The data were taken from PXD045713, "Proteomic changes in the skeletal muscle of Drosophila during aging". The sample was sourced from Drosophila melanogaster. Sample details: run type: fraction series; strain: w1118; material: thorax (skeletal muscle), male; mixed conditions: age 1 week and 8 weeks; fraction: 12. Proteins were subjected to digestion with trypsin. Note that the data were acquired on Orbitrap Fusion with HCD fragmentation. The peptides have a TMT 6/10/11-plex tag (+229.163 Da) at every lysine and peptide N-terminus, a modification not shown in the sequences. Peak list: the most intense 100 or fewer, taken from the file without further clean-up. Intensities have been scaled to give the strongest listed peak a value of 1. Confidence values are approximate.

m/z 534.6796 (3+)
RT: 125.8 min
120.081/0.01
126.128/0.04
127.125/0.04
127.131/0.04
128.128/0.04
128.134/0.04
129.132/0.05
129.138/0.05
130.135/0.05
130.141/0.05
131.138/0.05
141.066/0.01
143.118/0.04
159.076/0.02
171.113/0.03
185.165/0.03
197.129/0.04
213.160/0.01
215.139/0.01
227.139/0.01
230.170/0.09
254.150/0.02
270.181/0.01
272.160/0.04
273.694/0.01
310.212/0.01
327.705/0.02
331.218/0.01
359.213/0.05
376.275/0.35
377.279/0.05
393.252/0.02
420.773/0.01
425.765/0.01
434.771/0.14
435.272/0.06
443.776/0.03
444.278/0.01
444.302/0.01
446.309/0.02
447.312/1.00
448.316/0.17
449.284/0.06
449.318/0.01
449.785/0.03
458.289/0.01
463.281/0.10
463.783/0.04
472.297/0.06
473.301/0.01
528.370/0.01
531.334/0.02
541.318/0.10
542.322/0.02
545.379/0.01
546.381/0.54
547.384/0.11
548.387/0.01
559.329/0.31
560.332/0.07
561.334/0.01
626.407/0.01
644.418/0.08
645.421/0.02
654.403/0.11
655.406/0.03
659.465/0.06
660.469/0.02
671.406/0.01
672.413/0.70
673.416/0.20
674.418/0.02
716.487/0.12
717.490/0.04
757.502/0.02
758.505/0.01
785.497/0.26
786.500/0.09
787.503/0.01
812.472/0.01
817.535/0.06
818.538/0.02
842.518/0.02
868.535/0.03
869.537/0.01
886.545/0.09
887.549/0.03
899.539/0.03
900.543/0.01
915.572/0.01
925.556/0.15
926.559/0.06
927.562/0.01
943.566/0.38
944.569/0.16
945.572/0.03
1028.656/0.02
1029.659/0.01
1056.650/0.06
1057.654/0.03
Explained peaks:
mz,ion
126.13,reporter ion
127.13,reporter ion
127.13,reporter ion
128.13,reporter ion
128.13,reporter ion
129.13,reporter ion
129.14,reporter ion
130.14,reporter ion
130.14,reporter ion
131.14,reporter ion
141.07,internal-TG-H2O
143.12,internal-GL-CO
159.08,internal-TG
171.11,internal-GL
185.17,internal-LV-CO
197.13,internal-LT-H2O
213.16,internal-LV
215.14,internal-LT
230.17,cleaved tag
254.15,internal-LTG-H2O
270.18,internal-GLV
272.16,internal-LTG
273.69,y3^2+
331.22,a1
359.21,b1
376.28,y1
377.28,y1 13C
444.30,a2
447.31,y2
448.32,y2 13C
449.32,y2 13C2
472.30,b2
473.30,b2 13C
528.37,y3-H2O
531.33,a3
541.32,b3-H2O
542.32,b3-H2O 13C
546.38,y3
547.38,y3 13C
548.39,y3 13C2
559.33,b3
560.33,b3 13C
561.33,b3 13C2
644.42,a4
645.42,a4 13C
654.40,b4-H2O
655.41,b4-H2O 13C
659.47,y4
660.47,y4 13C
672.41,b4
673.42,b4 13C
674.42,b4 13C2
716.49,y5
717.49,y5 13C
757.50,a5
758.51,a5 13C
785.50,b5
786.50,b5 13C
787.50,b5 13C2
817.54,y6
818.54,y6 13C
868.54,b6-H2O
869.54,b6-H2O 13C
886.55,b6
887.55,b6 13C
915.57,a7
925.56,b7-H2O
926.56,b7-H2O 13C
927.56,b7-H2O 13C2
943.57,b7
944.57,b7 13C
945.57,b7 13C2
1028.66,a8
1029.66,a8 13C
1056.65,b8
1057.65,b8 13C
Candidates, best first:
#1 ELSLLTGLVAK (99%)
Modified residues: only the fixed ones; Elemental formula: C68[13C]8H134N14[15N]2O20; Theoretical neutral mass: 1601.0169 Da; Explained intensity: 91%; Bonds covered: 10 of 10; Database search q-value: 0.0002; Taxon: Drosophila melanogaster; Order not shown by the fragments: none